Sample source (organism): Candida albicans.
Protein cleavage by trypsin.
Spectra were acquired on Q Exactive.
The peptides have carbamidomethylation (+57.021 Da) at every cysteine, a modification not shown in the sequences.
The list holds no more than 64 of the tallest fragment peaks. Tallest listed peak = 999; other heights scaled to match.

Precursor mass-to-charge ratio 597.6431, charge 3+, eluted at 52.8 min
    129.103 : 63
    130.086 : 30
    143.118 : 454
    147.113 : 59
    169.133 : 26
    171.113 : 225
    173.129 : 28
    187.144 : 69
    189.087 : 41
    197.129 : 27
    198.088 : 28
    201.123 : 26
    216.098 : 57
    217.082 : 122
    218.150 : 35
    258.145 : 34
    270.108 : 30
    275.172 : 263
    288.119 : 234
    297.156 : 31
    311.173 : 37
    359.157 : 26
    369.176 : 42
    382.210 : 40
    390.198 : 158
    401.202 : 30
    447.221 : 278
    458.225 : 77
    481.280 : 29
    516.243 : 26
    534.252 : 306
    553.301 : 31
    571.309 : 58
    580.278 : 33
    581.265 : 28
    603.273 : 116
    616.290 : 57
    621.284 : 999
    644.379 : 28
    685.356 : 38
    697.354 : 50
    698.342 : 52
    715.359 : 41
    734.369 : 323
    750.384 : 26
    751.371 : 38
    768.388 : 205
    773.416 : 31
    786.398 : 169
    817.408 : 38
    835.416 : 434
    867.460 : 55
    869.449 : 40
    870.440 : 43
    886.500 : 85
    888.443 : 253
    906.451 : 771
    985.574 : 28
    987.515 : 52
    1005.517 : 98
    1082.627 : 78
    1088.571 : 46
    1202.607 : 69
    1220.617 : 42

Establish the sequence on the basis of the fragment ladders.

The precursor ion (m/z 597.6431, charge 3+) has a neutral mass of 1789.907 Da.

From the C-terminus, the y series, with water plus one proton (19.018) as its origin:
y1 147.113: +128.095 = K
y2 218.150: +71.037 = A
y3 275.172: +57.022 = G
y4 390.198: +115.026 = maybe D
y5 447.221: +57.023 = G
y6 534.252: +87.031 = S
y7 621.284: +87.032 = S
y8 734.369: +113.085 = L/I
y9 835.416: +101.047 = T
y10 906.451: +71.035 = A
y11 1005.517: +99.066 = V
y13 1220.617: +215.100 = maybe N + T, or Q + S; order not shown
Final y -> MH+: 570.30 = an unread stretch

b series, read from the N-terminus, beginning at a proton (1.007):
b2 171.113: +170.106 = maybe A + V, or G + L/I; order not shown
b3 258.145: +87.032 = S
b5 458.225: +200.080 = maybe A + E; order not shown
b6 571.309: +113.084 = L/I
b7 685.356: +114.047 = N
b8 786.398: +101.042 = T

What the steps support is [170.106]S[200.080]LNTVATLSSG[115.026]GAK; they leave the rest open. Read L as L or I.

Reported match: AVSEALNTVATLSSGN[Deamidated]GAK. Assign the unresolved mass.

170.106 Da is AV, whose residues add up to 170.106.
200.080 Da is EA, whose residues add up to 200.080.
115.026 Da is N[Deamidated], whose residues add up to 115.027.
Peptide mass: 1789.906 Da (calculated).

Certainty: 99%
Annotated peaks: y_1-H2O 129.103, y_1-NH3 130.086, a_2 143.118, y_1 147.113, b_2 171.113, int. SE-CO 189.087, int. NT-H2O 198.088, y_2-NH3 201.123, int. NT 216.098, int. SE 217.082, y_2 218.150, b_3 258.145, int. SEA-H2O 270.108, y_3 275.172, int. SEA 288.119, b_4-H2O 369.176, y_4 390.198, int. SEAL 401.202, y_5 447.221, b_5 458.225, y_6-H2O 516.243, y_6 534.252, b_6-H2O 553.301, b_6 571.309, y_7-H2O 603.273, y_7 621.284, b_7 685.356, y_8 734.369, b_8-H2O 768.388, b_8 786.398, y_9-H2O 817.408, y_9 835.416, b_9-H2O 867.460, y_10-H2O 888.443, y_10 906.451, y_11-H2O 987.515, y_11 1005.517, y_13-H2O 1202.607, y_13 1220.617